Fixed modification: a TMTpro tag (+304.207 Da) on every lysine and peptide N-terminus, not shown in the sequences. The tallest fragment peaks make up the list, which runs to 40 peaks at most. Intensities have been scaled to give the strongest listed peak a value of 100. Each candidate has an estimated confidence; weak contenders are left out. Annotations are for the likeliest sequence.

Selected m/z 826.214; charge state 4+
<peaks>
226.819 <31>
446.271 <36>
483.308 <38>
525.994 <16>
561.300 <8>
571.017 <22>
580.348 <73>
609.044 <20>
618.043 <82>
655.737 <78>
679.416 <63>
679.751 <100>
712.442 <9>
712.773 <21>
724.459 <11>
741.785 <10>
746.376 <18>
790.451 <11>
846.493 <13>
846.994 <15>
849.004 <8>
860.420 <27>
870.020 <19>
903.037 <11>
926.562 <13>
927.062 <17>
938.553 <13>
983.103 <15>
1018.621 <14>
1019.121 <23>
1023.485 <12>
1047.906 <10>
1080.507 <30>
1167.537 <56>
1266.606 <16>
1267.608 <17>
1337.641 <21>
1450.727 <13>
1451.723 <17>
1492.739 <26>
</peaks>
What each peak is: 446.271 = y4 | 483.308 = b4^3+ | 525.994 = b5^3+ | 561.300 = y5 | 580.348 = b6^3+ | 618.043 = b7^3+ | 655.737 = b8^3+ | 679.416 = b9^3+ | 679.751 = b9^3+ M+1 | 712.442 = b10^3+ | 712.773 = b10^3+ M+1 | 724.459 = b4^2+ | 746.376 = y7 | 860.420 = y8 | 870.020 = b6^2+ | 926.562 = b7^2+ | 927.062 = b7^2+ M+1 | 983.103 = b8^2+ | 1018.621 = b9^2+ | 1019.121 = b9^2+ M+1 | 1023.485 = y9 | 1080.507 = y10 | 1167.537 = y11 | 1266.606 = y12 | 1267.608 = y12 M+1 | 1337.641 = y13 | 1450.727 = y14 | 1451.723 = y14 M+1
Sequences that fit:
1. KYKDQYILAVSGYNANDSAIR	99%
Mods: only the fixed ones; Formula: C130[13C]21H240N32[15N]6O43; Theoretical neutral mass: 3300.8288 Da; Backbone bonds with an ion: 13 of 20; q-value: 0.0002; From protein: Soluble lytic murein transglycosylase (Bd1285, Q6MNH0); Taxon: Bdellovibrio bacteriovorus; Neutral mass: 3300.827 Da; Order not fixed by the main ion series: K1-D4, A15-N16, S18-R21

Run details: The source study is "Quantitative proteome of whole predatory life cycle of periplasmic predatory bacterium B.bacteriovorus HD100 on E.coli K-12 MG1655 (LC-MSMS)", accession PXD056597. The sample originates from Bdellovibrio bacteriovorus HD100. Sample conditions: strain: HD100 and K-12 MG1655; material: cell pellet; genotype: wild type; medium: Ca/HEPES buffer. The protease used was trypsin. Analysis was carried out on Orbitrap Fusion Lumos.